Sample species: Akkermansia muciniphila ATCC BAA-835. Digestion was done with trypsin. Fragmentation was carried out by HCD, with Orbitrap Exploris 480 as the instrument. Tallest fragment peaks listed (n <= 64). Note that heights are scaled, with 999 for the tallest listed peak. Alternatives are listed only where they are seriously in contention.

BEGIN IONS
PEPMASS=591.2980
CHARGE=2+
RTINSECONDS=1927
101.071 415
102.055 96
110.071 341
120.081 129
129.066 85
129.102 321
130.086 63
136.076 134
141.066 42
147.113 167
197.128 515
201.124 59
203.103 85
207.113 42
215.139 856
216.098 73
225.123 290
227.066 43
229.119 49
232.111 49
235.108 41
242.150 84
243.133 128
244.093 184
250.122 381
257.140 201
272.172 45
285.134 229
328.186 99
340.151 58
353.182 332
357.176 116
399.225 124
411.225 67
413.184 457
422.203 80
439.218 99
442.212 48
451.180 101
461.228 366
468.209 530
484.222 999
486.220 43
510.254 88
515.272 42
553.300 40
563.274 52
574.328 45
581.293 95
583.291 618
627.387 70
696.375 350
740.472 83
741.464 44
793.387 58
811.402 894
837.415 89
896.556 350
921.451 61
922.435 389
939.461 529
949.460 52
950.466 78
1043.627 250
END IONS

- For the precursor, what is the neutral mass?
  1180.581 Da, from (m/z − 1.00728) × 2.

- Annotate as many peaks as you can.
  147.113 y1 +K, 250.122 y2 +C, 413.184 y3 +Y, 484.222 y4 +A, 583.291 y5 +V, 696.375 y6 +L, 811.402 y7 +D, 939.461 y8 +Q, 243.133 b2 +EL, 486.220 b4 +QD, 129.102 y1-H2O, 130.086 y1-NH3, 232.111 y2-H2O, 793.387 y7-H2O, 921.451 y8-H2O, 922.435 y8-NH3, 461.228 y8-H2O++, 225.123 b2-H2O, 353.182 b3-H2O, 468.209 b4-H2O, 581.293 b5-H2O, 102.055 a1, 215.139 a2, 201.124 internal DL-CO, 207.113 internal AY-CO, 216.098 internal QD-CO, 229.119 internal DL, 235.108 internal AY, 242.150 internal LQ, 244.093 internal QD, 328.186 internal DLV, 357.176 internal LQD, 399.225 internal DLVA, 101.071 imm(Q), 136.076 imm(Y)

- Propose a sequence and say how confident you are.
  #1 ELQDLVAYCK [almost certain, 99%]

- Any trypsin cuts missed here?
  Count: 0.

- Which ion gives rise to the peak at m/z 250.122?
  m/z 250.122, ion y2, the last 2 residues (CK), charge 1+.